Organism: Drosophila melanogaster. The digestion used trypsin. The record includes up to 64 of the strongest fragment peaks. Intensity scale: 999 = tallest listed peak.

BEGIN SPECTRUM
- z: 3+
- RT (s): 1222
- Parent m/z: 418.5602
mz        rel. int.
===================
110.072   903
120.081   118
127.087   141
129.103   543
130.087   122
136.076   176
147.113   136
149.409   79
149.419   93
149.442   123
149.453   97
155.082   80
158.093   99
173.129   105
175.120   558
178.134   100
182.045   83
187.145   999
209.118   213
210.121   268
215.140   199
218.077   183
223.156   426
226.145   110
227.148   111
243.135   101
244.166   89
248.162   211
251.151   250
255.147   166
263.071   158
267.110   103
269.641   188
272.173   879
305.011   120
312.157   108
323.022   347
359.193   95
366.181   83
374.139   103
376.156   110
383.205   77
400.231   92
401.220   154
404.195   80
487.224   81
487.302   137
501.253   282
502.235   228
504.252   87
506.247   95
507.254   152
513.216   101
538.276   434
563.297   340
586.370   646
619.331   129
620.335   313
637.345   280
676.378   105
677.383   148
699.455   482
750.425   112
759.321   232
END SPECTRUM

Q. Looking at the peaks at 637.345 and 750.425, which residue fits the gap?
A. The gap equals 113.080 and corresponds to leucine or isoleucine (L/I), which has a residue mass of 113.084.

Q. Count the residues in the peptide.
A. Number of residues: 10.

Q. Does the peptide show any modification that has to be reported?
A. Yes. To report: oxidation on M3.

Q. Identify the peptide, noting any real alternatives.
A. KDM[Oxidation]LIVHEPR - 0.99

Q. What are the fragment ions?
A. Imm-H (110.072), y1-NH3 (158.093), y1 (175.120), y2-NH3 (255.147), y4++ (269.641), y2 (272.173), int. VHE (366.181), b3-NH3 (374.139), int. DM[Oxidation]L (376.156), y3-H2O (383.205), y3 (401.220), b4-NH3 (487.224), b4 (504.252), y4 (538.276), y9++ (563.297), y5-H2O (619.331), y5 (637.345), y6 (750.425)

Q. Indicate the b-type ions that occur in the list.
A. b4.

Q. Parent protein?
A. Kinesin-like protein Klp10A (Klp10A, Q960Z0), residues 306 to 315.